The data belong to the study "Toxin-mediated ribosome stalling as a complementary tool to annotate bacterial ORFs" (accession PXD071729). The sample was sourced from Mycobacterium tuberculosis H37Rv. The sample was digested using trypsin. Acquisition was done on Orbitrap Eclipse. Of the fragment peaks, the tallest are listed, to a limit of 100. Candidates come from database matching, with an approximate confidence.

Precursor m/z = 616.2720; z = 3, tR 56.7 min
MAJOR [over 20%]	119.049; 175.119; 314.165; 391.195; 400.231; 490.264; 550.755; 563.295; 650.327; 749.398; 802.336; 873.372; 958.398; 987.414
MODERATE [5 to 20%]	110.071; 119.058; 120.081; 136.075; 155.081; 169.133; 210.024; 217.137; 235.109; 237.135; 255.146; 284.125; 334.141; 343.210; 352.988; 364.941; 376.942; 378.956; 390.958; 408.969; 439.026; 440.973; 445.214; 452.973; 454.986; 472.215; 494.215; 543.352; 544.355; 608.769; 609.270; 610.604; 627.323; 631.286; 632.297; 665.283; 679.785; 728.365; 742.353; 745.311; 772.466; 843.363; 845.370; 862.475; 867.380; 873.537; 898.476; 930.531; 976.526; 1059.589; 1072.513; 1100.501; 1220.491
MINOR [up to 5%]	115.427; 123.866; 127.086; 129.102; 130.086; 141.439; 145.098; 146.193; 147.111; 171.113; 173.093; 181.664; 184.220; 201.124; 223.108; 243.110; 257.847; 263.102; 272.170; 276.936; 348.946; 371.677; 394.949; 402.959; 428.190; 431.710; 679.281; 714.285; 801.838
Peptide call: LMDRDPDDFDHVTDR [99%]
Theoretical neutral mass: 1845.7952 Da; Precursor error: -0.5 ppm; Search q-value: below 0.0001; Taxon: Mycobacterium tuberculosis; Neutral mass: 1845.794 Da; Order not shown by the fragments: D3-D5, P6-D7, T13-D14
Annotation: 110.07 -> immonium H, 120.08 -> immonium F, 175.12 -> y1, 217.14 -> a2, 314.17 -> y5^2+, 371.68 -> y6^2+, 391.20 -> y3, 445.21 -> y7^2+, 490.26 -> y4, 494.22 -> y8-NH3^2+, 608.77 -> y10^2+, 609.27 -> y10^2+ iso1, 610.60 -> prec-NH3^3+, 627.32 -> y5, 631.29 -> b5, 679.28 -> b11^2+, 679.79 -> b11^2+ iso1, 742.35 -> y6, 801.84 -> y13^2+, 843.36 -> b7, 867.38 -> y14^2+, 958.40 -> b8, 987.41 -> y8-NH3, 1220.49 -> b10